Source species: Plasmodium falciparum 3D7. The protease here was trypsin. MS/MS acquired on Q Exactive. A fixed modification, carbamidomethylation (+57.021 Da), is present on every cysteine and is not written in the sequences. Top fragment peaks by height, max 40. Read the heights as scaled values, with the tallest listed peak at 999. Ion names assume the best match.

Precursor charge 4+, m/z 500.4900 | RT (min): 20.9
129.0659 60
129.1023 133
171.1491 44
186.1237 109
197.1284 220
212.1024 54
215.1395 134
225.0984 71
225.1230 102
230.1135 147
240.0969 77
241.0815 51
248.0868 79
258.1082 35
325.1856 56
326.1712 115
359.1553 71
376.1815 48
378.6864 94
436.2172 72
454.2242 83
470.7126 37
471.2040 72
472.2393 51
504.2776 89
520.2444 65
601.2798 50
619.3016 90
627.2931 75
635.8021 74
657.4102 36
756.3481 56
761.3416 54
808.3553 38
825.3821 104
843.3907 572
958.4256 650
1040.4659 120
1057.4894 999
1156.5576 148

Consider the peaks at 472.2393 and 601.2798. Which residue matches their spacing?
Here the gap is 129.0405, a match for glutamate (E) with its residue mass of 129.0426.

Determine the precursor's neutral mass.
That works out to 1997.931 Da: (m/z − 1.00728) × 4.

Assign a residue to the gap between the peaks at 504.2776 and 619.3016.
Observed 115.0240, residue mass 115.0269, matched to aspartate (D).

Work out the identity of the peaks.
mz,ion
248.09,y2+ +ND
376.18,y3+ +K
504.28,y4+ +K
619.30,y5+ +D
378.69,y6++ +H
958.43,y8+ +DS
1057.49,y9+ +V
635.80,y11++ +NV
472.24,b4+
601.28,b5+ +E
843.39,b7+ +QN
1156.56,b10+ +VVD
359.16,y3-NH3+
470.71,y8-H2O++
471.20,y8-NH3++
1040.47,y9-NH3+
520.24,y9-H2O++
627.29,y11-NH3++
225.12,b2-H2O+
326.17,b3-H2O+
454.22,b4-H2O+
825.38,b7-H2O+
215.14,a2+
212.10,int(TQ-H2O)
225.10,int(SH)
230.11,int(TQ)
240.10,int(QE-H2O)
258.11,int(QE)

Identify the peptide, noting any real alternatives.
* ELTQEQNVVDSHDKKND (99%)

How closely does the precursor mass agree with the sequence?
m/z (calc) = 500.4895; error = +0.9 ppm.